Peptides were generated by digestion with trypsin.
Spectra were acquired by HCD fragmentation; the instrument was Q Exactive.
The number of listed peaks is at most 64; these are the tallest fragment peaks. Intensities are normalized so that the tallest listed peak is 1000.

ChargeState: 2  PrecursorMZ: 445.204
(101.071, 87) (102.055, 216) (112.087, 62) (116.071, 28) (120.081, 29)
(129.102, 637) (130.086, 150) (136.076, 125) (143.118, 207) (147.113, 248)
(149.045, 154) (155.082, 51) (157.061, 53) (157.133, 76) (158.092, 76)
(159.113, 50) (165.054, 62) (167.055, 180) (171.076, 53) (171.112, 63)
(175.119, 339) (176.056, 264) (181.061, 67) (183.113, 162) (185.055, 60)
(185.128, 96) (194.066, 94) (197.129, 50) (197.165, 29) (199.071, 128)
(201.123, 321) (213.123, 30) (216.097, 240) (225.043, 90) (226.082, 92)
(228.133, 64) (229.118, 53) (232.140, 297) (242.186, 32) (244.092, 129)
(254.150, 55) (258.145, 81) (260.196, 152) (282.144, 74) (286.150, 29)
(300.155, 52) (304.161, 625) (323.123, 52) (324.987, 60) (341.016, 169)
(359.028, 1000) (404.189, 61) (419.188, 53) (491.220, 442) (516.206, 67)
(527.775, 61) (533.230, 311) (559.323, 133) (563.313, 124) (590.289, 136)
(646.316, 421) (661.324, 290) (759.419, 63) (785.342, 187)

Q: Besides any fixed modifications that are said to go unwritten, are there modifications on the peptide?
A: No modifications to list.

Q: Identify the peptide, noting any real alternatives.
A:
1. NELNDER - 99%

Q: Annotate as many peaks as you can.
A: 175.119 -> y1, 304.161 -> y2, 419.188 -> y3, 533.230 -> y4, 646.316 -> y5, 244.092 -> b2, 158.092 -> y1-NH3, 286.150 -> y2-H2O, 516.206 -> y4-NH3, 226.082 -> b2-H2O, 216.097 -> a2, 102.055 -> immonium E, 112.087 -> immonium R-NH3

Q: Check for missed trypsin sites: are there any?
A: There are none.